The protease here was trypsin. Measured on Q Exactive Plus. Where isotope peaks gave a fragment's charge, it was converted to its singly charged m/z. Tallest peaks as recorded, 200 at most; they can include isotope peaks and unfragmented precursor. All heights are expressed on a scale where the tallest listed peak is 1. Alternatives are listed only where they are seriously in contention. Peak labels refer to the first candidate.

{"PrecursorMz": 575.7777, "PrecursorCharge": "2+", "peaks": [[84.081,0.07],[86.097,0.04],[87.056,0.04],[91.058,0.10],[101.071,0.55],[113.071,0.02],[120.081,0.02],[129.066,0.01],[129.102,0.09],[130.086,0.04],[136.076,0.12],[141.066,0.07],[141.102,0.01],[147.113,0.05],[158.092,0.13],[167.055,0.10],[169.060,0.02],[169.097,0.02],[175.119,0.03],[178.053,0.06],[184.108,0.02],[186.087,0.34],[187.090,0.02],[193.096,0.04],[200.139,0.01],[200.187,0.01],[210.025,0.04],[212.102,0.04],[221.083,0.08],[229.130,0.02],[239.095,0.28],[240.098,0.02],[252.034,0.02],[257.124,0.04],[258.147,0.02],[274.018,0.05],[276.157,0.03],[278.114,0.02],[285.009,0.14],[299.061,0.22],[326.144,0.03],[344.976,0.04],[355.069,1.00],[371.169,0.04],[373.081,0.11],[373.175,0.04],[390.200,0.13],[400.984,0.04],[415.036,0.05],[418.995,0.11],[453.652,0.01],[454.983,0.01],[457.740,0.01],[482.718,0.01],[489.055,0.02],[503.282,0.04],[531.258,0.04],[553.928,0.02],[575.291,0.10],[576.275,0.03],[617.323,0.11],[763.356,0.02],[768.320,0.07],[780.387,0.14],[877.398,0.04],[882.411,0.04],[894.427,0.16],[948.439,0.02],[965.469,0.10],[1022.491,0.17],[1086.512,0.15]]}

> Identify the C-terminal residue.
Lysine, K.

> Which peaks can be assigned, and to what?
147.113 y1+ +K; 276.157 y2+ +E; 390.200 y3+ +N; 503.282 y4+ +I; 617.323 y5+ +N; 780.387 y6+ +Y; 894.427 y7+ +N; 965.469 y8+ +A; 1022.491 y9+ +G; 129.066 b1+ +[Carbamidomethyl]-A; 186.087 b2+ +G; 257.124 b3+ +A; 371.169 b4+ +N; 129.102 y1-H2O+; 130.086 y1-NH3+; 258.147 y2-H2O+; 373.175 y3-NH3+; 763.356 y6-NH3+; 877.398 y7-NH3+; 948.439 y8-NH3+; 101.071 a1+; 158.092 a2+; 229.130 a3+; 278.114 NY internal; 84.081 immonium K-NH3; 86.097 immonium L/I; 87.056 immonium N; 136.076 immonium Y; 187.090 b2+ 13C

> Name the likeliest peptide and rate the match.
[Carbamidomethyl]-AGANYNINEK
ID confidence: 0.85
Also possible: n/a

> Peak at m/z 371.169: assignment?
The signal at m/z 371.169 corresponds to b4+, namely the first 4 residues (AGAN), charge 1+.

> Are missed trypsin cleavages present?
Zero.